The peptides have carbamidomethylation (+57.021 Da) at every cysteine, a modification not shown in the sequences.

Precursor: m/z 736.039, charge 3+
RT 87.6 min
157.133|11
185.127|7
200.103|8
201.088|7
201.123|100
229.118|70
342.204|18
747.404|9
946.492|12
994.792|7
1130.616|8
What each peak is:
157.133	internal-LA-28
185.127	internal-LA
200.103	internal-AQ
201.088	internal-AE
201.123	a2
229.118	b2
342.204	b3
747.404	y7
946.492	y9
1130.616	y11
Shortlist:
1. DLLAEGDSFGAAIAQTEANKGK (toss-up)
Neutral mass: 2205.095 Da

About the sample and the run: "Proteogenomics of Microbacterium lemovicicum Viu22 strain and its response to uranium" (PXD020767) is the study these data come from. organism=Microbacterium sp. LEw-1055. Proteins were digested with trypsin. Spectrometer: Q Exactive HF.